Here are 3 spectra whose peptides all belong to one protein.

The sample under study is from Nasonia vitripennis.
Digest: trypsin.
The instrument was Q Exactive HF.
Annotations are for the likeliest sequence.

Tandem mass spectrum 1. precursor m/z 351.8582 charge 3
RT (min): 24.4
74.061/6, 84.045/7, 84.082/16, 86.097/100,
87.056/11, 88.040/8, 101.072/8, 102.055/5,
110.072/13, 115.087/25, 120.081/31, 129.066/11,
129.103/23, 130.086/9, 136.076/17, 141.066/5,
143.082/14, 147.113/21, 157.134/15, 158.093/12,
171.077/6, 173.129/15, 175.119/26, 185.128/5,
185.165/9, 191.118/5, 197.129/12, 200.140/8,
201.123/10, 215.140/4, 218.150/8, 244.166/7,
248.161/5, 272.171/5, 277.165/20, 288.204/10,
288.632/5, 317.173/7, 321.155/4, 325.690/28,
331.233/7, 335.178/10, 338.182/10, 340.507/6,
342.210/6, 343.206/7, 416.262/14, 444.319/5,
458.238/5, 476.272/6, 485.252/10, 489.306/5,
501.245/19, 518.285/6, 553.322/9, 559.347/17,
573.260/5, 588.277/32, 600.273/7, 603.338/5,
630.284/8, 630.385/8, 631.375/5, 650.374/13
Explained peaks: y1 +R = 175.12, y2 +I = 288.20, y3 +Q = 416.26, y4 +H = 553.32, y4(2+) = 277.17, y5 +P = 650.37, y5(2+) = 325.69, b5 = 501.25, a1 = 87.06, a2 = 158.09, Imm-Q-17 = 84.05, Imm-L/I = 86.10, Imm-Q = 101.07, Imm-H = 110.07, Imm-F = 120.08
Peptide: NAAFPHQIR
Match probability: 99%
Also possible: none
Looks chimeric with: AADILAK/2 at m/z 351.21, with b2 = 143.08, y1 = 147.11, y2 = 218.15, y3 = 331.23, y4 = 444.32, y5 = 559.35, y6 = 630.39

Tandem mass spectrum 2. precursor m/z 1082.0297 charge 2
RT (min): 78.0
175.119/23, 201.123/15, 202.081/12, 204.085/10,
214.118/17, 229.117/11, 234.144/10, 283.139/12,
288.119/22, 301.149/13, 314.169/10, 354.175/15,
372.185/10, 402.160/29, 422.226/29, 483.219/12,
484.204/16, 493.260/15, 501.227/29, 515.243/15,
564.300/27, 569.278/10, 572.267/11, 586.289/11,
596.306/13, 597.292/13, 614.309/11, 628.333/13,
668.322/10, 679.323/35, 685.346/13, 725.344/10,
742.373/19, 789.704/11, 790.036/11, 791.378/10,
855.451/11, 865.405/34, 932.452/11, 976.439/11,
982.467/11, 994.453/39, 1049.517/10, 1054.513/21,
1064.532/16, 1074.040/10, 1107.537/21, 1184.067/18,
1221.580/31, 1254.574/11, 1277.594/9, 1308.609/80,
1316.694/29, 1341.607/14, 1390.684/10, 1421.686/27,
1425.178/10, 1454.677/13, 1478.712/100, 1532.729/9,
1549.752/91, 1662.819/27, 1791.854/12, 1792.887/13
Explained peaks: y2 +SK = 234.14, y4 +ST = 422.23, y5 +A = 493.26, y6 +A = 564.30, y7 +D = 679.32, y8 +W = 865.41, y9 +E = 994.45, y10 +I = 1107.54, y11 +N = 1221.58, y12 +S = 1308.61, y13 +L = 1421.69, y14 +G = 1478.71, y15 +A = 1549.75, y16 +I = 1662.82, y17 +E = 1791.85, b2 +VN = 214.12, b3 +S = 301.15, b4 +A = 372.19, b5 +E = 501.23, b6 +I = 614.31, b7 +A = 685.35, b8 +G = 742.37, b9 +L = 855.45, y9-18 = 976.44, y15-17 = 1532.73, b3-18 = 283.14, b4-18 = 354.18, b5-18 = 483.22, b5-17 = 484.20, b6-18 = 596.31, b6-17 = 597.29, b7-17 = 668.32, b8-17 = 725.34, int LS = 201.12, int NS = 202.08, int SAE = 288.12, int AEI = 314.17, int NSAE = 402.16
Peptide: VNSAEIAGLSNIEWDAASTSK
Match probability: 99%
Also possible: none

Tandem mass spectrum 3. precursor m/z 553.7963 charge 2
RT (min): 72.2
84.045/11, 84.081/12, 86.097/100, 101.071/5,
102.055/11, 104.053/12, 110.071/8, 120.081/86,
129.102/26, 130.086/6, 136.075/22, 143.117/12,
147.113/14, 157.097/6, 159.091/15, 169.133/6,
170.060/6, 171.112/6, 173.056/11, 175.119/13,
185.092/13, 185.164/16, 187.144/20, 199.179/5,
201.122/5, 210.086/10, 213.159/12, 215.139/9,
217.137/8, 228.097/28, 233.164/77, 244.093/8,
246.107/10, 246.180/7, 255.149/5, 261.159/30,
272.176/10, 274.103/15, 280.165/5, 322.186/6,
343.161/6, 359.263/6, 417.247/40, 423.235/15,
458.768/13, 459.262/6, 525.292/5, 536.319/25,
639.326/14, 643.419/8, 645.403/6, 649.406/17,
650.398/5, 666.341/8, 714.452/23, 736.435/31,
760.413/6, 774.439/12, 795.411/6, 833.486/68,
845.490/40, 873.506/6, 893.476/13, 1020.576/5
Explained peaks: y1 +R = 175.12, y2 +F = 322.19, y3 +T = 423.24, y4 +L = 536.32, y5 +L = 649.41, y6 +S = 736.44, y7 +P = 833.49, y7(2+) = 417.25, b2 +DG = 173.06, b3 +T = 274.10, y8-18(2+) = 458.77, y8-17(2+) = 459.26, b7-18 = 666.34, a3 = 246.11, int PS-28 = 157.10, int PS = 185.09, int LT-28 = 187.14, int SL = 201.12, int LT = 215.14, int GTPS = 343.16, Imm-L/I = 86.10, Imm-F = 120.08
Peptide: DGTPSLLTFR
Match probability: 99%
Also possible: none

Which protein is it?
oligopeptidase A (A0A7M7G3R9).

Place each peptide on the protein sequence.
NAAFPHQIR (344-352), DGTPSLLTFR (500-509), VNSAEIAGLSNIEWDAASTSK (529-549).

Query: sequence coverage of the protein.
Of 724 residues, they cover 40 (6%).